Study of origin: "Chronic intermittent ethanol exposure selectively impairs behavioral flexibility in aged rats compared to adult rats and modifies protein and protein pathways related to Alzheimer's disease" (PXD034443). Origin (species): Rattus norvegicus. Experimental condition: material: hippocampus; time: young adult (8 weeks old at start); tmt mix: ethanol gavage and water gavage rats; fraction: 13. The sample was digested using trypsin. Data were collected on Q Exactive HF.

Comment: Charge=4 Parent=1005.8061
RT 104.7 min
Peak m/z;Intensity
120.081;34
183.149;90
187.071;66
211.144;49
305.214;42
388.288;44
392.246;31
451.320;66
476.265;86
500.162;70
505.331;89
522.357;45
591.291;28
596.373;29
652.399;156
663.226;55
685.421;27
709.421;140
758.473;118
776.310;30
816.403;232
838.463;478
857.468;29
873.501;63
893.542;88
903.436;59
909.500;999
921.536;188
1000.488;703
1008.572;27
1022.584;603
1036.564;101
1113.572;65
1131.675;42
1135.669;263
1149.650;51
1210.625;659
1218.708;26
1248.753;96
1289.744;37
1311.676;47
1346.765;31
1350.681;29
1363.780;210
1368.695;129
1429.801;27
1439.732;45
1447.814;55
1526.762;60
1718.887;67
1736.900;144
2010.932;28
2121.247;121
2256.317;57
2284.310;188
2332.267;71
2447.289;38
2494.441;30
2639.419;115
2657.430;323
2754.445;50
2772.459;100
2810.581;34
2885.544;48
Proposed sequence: [+304.2071]-SIFGEALLIDPLDK[+304.2071]YPLSAGTPLPSPQDLMGR
Reliability: firm
Mods: a TMTpro tag on the N-terminus and a TMTpro tag on K14
Bond coverage: 25 of 31
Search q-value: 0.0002
Organism: Rattus norvegicus
Measured neutral mass: 4019.195 Da
Residues the ladder does not order: P11-L12, P16-L17, P26-Q27, L29-R32
Assignments:
476.27	y4
591.29	y5
816.40	y7
903.44	y8
1000.49	y9
1113.57	y10
1210.63	y11
1311.68	y12
1368.70	y13
1439.73	y14
1526.76	y15
1736.90	y17
2332.27	y19
2447.29	y20
2657.43	y22
2772.46	y23
2885.54	y24
392.25	b1
505.33	b2
652.40	b3
709.42	b4
838.46	b5
909.50	b6
1022.58	b7
1135.67	b8
1248.75	b9
1363.78	b10
2121.25	b14
2284.31	b15
2494.44	b17
2810.58	b21
1350.68	y13-H2O
1718.89	y17-H2O
2639.42	y22-H2O
2754.45	y23-H2O
1346.77	b20-NH3(2+)
2256.32	a15
183.15	internal PL-CO
187.07	internal GE
211.14	internal PL
596.37	internal K[+304.2071]Y
758.47	internal PLDK[+304.2071]
921.54	internal PLDK[+304.2071]Y
120.08	imm. F
305.21	cleaved tag